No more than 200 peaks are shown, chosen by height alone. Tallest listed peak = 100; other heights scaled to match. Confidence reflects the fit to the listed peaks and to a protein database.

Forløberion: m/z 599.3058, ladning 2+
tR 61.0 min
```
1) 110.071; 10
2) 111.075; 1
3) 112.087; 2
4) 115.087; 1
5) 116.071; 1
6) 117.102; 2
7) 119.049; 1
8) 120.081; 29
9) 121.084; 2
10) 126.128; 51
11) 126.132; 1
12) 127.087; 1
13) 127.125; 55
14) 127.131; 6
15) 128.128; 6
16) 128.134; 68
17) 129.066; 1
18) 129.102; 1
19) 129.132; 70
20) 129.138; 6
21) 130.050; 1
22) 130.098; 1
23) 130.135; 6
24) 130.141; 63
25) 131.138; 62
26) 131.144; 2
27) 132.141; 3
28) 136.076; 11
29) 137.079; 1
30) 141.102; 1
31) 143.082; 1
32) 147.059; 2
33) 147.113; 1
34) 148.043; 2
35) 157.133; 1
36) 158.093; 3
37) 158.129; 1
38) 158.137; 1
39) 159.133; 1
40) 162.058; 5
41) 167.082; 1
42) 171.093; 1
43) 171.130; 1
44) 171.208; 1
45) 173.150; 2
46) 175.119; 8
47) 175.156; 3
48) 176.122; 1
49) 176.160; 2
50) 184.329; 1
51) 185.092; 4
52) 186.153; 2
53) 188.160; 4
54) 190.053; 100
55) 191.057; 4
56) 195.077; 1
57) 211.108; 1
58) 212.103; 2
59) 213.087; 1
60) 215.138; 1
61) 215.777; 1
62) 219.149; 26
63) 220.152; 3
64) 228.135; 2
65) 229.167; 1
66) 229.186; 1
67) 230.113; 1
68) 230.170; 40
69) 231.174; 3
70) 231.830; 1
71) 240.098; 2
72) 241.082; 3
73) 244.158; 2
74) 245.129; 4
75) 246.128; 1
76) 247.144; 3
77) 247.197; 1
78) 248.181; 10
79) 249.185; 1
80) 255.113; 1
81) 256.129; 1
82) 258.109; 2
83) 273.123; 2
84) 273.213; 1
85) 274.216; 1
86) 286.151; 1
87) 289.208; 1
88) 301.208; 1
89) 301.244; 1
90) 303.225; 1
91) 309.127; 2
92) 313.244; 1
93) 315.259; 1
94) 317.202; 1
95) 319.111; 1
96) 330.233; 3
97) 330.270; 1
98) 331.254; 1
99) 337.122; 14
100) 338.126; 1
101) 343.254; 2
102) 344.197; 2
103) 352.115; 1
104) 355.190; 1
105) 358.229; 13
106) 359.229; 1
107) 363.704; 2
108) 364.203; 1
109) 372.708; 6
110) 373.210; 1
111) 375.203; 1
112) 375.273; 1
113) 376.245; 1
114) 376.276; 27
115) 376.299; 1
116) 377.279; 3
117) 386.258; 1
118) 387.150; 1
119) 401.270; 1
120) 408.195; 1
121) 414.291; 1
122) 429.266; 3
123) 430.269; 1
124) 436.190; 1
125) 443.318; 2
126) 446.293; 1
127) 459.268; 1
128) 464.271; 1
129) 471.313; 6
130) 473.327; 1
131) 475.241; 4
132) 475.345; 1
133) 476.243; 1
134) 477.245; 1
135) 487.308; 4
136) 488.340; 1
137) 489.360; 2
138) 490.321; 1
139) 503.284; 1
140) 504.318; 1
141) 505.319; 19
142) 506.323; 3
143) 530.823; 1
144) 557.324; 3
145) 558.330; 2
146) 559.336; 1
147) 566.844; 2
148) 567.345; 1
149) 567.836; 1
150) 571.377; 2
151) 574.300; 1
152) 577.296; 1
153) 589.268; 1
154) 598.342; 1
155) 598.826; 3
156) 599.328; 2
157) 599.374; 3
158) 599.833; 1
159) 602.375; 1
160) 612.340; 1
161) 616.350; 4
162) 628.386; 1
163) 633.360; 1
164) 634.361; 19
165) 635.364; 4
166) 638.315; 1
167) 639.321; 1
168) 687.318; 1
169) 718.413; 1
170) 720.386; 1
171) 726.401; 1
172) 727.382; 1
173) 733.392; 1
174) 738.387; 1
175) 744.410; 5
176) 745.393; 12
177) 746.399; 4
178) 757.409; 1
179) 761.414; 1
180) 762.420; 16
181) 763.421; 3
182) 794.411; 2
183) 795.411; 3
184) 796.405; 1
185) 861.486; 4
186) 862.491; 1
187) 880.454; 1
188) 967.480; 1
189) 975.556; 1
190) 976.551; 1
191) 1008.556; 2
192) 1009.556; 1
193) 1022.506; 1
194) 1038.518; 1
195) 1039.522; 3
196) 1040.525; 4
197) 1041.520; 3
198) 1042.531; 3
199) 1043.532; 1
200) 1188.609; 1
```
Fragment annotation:
  376.28 y1
  505.32 y2
  634.36 y3
  762.42 y4
  861.49 y5
  1008.56 y6
  190.05 b1
  337.12 b2
  436.19 b3
  487.31 y2-H2O
  616.35 y3-H2O
  744.41 y4-H2O
  745.39 y4-NH3
  372.71 y4-H2O^2
  273.12 b2-CH4SO
  319.11 b2-H2O
  162.06 a1
  309.13 a2
  408.20 a3
  219.15 FV-CO internal
  228.14 VQ internal
  230.11 QE-CO internal
  240.10 QE-H2O internal
  247.14 FV internal
  258.11 QE internal
  375.20 FVQ internal
  387.15 QEE internal
  120.08 imm. F
  230.17 tag ion
  126.13 tag reporter
  126.13 tag reporter
  127.13 tag reporter
  127.13 tag reporter
  128.13 tag reporter
  128.13 tag reporter
  129.13 tag reporter
  129.14 tag reporter
  130.14 tag reporter
  130.14 tag reporter
  131.14 tag reporter
  131.14 tag reporter
  121.08 imm. F+i
  132.14 tag reporter+i
  191.06 b1+i
  220.15 FV-CO internal+i
  231.17 tag ion+i
  338.13 b2+i
  373.21 y4-H2O^2+i
  377.28 y1+i
  506.32 y2+i
  635.36 y3+i
  746.40 y4-NH3+i
  763.42 y4+i
  862.49 y5+i
  1009.56 y6+i
Candidate sequences:
1) (+42.01)-M(+15.99)FVQEEK(+229.16) | 0.99
Calculated monoisotopic mass: 1196.5950 Da
Precursor error: +1.7 ppm
Share of listed intensity explained: 77%
Backbone bonds with an ion: 6 of 6
Protein match: Ubiquitin-associated domain-containing protein 1 (UBAC1, Q9BSL1)
Location: 1-7
Species: Homo sapiens
Precursor neutral mass: 1196.597 Da
Order taken from the database: none

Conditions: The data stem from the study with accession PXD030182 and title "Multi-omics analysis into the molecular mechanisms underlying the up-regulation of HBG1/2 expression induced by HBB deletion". Sample from Homo sapiens. Sample conditions: strain: HUDEP2; material: cells; mixed conditions: wild type and HBB knockout. Protease: trypsin. Instrument: LTQ Orbitrap (fragmentation by HCD).